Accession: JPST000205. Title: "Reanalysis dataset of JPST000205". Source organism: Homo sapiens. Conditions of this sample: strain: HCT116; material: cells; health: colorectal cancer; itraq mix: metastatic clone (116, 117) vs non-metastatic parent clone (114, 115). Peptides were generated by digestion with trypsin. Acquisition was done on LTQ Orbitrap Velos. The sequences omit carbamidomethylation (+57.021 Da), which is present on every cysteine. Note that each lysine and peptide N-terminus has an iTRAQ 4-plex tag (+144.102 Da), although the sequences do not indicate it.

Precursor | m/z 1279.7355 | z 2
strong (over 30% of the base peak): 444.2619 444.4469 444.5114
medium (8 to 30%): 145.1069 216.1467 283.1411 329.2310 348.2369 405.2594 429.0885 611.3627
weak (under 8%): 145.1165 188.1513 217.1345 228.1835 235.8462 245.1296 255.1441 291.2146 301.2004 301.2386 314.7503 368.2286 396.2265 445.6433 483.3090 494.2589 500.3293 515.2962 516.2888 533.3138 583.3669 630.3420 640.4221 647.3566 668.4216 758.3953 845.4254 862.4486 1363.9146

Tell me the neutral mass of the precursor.
The m/z less the proton mass (1.00728), all multiplied by 2, is 2557.456 Da.

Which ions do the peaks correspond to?
cleaved tag 145.11
a(1) 188.15
b(1) 216.15
internal PGQ 283.14
y(1) 291.21
a(2) 301.24
b(2) 329.23
y(2) 348.24
internal LPGQ 396.23
y(3) 405.26
b(4) 483.31
y(4)-NH3 516.29
y(4) 533.31
a(5) 583.37
b(5) 611.36
y(5) 647.36
internal PGQLK 668.42
y(6)-NH3 758.40
y(7)-NH3 845.43
y(7) 862.45

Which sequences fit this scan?
1) ALPGQLKPFETLLSQNQGGK | 0.99